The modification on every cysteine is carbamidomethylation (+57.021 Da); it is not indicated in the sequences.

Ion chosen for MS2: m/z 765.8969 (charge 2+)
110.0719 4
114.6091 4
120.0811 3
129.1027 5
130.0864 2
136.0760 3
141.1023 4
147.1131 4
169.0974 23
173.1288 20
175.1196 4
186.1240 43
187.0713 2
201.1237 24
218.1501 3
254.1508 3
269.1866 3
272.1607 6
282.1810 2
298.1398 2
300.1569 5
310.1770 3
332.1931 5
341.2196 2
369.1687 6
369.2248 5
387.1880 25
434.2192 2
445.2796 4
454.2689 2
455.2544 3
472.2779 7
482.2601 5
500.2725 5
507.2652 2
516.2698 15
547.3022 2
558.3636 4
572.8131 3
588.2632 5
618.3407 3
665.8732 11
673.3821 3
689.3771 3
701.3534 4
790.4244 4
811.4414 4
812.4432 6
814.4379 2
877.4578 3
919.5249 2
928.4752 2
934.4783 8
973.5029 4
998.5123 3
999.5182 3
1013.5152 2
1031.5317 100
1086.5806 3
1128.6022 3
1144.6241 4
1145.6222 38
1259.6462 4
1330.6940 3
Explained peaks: 175.1196 = y1 +R, 434.2192 = y3 +CV, 547.3022 = y4 +L, 618.3407 = y5 +A, 689.3771 = y6 +A, 790.4244 = y7 +T, 877.4578 = y8 +S, 934.4783 = y9 +G, 1031.5317 = y10 +P, 516.2698 = y10^2, 1144.6241 = y11 +L, 572.8131 = y11^2, 1259.6462 = y12 +D, 201.1237 = b2 +SL, 272.1607 = b3 +A, 387.1880 = b4 +D, 500.2725 = b5 +L, 1013.5152 = y10-H2O, 507.2652 = y10-H2O^2, 254.1508 = b3-H2O, 482.2601 = b5-H2O, 173.1288 = a2, 472.2779 = a5, 187.0713 = internal-AD, 300.1569 = internal-LAD
Candidate: SLADLPGSTAALCVR [0.99]
PTMs: only the fixed ones
Theoretical neutral mass: 1529.7872 Da
Explained intensity: 52%
Organism: Gallus gallus
Measured neutral mass: 1529.779 Da
Order not fixed by the main ion series: S1-L2, C13-V14

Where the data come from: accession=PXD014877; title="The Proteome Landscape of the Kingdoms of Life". Sample conditions: organism: Gallus gallus; fraction: high-pH fraction 7. The peptides come from proteins digested with trypsin. Instrument: Q Exactive (fragmentation by HCD).